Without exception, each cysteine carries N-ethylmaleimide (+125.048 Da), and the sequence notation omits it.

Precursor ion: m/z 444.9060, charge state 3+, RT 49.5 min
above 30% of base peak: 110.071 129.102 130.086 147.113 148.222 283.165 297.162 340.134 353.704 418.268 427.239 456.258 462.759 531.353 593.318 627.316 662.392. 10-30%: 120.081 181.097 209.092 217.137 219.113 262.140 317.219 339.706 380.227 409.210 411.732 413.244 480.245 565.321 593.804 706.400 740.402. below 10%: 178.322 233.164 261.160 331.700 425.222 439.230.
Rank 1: REIGHLFAFDK
Match probability: 0.99
Mass error: -1.8 ppm
Backbone bonds with an ion: 7 of 10
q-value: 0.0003
Ion assignments:
imm H	110.071
imm F	120.081
y1-H2O	129.102
y1-NH3	130.086
y1	147.113
internal FA	219.113
internal LF-CO	233.164
internal LF	261.160
y2	262.140
b5++	297.162
b6++	353.704
y3	409.210
b7++	427.239
y7++	439.230
b4	456.258
b8++	462.759
y4	480.245
a5	565.321
b5	593.318
b10++	593.804
y5	627.316
b6	706.400
y6	740.402

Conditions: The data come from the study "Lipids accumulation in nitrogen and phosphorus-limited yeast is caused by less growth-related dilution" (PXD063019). Organisms in this study: Yarrowia lipolytica and Rhodotorula toruloides. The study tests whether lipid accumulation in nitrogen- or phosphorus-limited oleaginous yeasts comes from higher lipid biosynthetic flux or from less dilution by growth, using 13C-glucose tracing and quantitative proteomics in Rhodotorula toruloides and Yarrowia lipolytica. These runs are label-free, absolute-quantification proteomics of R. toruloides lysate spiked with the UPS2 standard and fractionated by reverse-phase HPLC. Protein digestion was performed with trypsin. Fragment ions were generated by HCD.